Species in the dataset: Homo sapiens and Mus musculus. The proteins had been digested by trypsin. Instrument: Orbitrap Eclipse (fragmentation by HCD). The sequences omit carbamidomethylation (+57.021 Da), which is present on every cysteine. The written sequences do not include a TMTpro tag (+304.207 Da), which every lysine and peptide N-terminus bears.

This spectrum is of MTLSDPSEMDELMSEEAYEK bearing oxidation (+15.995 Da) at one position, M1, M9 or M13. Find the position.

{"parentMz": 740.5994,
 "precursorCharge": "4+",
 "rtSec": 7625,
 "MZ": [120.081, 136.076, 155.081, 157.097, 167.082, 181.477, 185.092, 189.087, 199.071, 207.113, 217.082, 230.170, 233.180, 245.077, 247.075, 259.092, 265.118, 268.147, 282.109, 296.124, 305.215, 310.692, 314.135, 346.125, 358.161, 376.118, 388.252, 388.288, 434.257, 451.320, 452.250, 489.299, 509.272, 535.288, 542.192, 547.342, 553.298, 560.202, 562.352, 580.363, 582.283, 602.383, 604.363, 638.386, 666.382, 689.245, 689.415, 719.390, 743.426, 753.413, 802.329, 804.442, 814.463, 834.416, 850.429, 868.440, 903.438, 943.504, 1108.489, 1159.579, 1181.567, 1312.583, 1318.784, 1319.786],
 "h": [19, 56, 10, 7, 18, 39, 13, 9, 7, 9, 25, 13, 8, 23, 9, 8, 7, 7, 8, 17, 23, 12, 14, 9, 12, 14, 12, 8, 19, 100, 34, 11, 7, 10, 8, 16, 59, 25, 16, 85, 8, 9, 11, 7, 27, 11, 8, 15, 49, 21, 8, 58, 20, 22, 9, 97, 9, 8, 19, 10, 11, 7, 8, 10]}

b1+ at 452.250, b2+ at 553.298 and b5+ at 868.440: consistent with M1, not with M9. The modification must be on M1, not on M13, to fit b1+ at 452.250, b2+ at 553.298 and b5+ at 868.440. The peptide is M(ox)TLSDPSEMDELMSEEAYEK; the site is M1.

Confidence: confident, 99%
Matched peaks:
imm(Y)	136.08
internal PS-CO	157.10
internal PS-H2O	167.08
internal PS	185.09
internal SE-CO	189.09
internal SE-H2O	199.07
internal SE	217.08
internal DE	245.08
internal MD	247.08
internal EE	259.09
internal PSE-H2O	296.12
whole tag	305.22
internal PSE	314.14
internal SEE	346.13
internal DEL	358.16
internal EMD	376.12
y1+	451.32
b1+	452.25
b2-CH4SO+	489.30
b2-H2O+	535.29
b2+	553.30
internal PSEMD	560.20
y2-H2O+	562.35
y2+	580.36
b3-CH4SO+	602.38
a3+	638.39
b3+	666.38
internal PSEMDE	689.25
b4-CH4SO+	689.42
y3+	743.43
b4+	753.41
b5-CH4SO+	804.44
y4+	814.46
b5-H2O+	850.43
b5+	868.44
y5+	943.50
y7+	1159.58
b8+	1181.57